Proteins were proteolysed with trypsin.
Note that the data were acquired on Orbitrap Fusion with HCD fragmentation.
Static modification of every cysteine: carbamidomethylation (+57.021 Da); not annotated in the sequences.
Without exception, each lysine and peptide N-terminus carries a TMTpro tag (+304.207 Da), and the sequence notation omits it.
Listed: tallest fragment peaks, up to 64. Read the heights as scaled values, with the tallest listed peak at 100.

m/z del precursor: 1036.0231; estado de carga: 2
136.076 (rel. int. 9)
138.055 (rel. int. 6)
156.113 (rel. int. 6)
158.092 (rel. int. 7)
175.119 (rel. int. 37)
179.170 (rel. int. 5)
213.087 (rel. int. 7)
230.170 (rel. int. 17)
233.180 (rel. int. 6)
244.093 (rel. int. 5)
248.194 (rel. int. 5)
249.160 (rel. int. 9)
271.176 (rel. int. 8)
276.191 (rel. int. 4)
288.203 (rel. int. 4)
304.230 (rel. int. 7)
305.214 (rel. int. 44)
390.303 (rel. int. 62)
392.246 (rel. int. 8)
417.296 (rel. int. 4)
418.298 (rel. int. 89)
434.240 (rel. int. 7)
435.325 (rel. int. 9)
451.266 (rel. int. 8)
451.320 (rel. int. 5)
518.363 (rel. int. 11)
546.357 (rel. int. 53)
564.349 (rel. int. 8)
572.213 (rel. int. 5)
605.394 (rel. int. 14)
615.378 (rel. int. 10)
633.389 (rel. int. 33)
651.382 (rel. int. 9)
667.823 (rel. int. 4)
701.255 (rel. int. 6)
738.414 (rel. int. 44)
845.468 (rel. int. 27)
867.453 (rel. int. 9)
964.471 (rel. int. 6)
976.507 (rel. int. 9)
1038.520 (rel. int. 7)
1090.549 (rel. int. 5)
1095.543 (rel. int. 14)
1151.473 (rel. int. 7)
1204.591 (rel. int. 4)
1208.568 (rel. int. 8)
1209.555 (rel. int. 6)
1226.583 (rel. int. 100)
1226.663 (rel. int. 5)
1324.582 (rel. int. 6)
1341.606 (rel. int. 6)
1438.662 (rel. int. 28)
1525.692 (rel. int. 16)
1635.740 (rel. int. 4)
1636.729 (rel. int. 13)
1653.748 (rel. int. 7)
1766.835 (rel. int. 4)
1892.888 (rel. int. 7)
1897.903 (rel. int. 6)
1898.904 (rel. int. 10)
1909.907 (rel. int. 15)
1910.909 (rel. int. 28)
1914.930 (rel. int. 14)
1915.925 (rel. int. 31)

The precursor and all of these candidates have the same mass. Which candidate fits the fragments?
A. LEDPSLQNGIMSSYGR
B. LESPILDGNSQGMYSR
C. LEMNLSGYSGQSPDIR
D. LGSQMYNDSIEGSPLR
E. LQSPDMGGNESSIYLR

Choice E, LQSPDMGGNESSIYLR. Tally of matched b and y ions: 3 for A, 3 for B, 4 for C, 4 for D and 21 for E.

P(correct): 99%
What each peak is: Imm-Y = 136.076; y1-NH3 = 158.092; y1 = 175.119; int. PD = 213.087; int. NE = 244.093; y2-NH3 = 271.176; y2 = 288.203; intact tag = 305.214; a1 = 390.303; b1 = 418.298; y3-NH3 = 434.240; y3 = 451.266; a2 = 518.363; b2 = 546.357; y4 = 564.349; int. PDMGGN = 572.213; a3 = 605.394; b3-H2O = 615.378; b3 = 633.389; y5 = 651.382; y6 = 738.414; b5 = 845.468; y7 = 867.453; y8-NH3 = 964.471; b6 = 976.507; y9 = 1038.520; b8 = 1090.549; y10 = 1095.543; b9 = 1204.591; y11-H2O = 1208.568; y11-NH3 = 1209.555; y11 = 1226.583; y12-NH3 = 1324.582; y12 = 1341.606; y13 = 1438.662; y14 = 1525.692; y15-H2O = 1635.740; y15-NH3 = 1636.729; y15 = 1653.748; b14-NH3 = 1766.835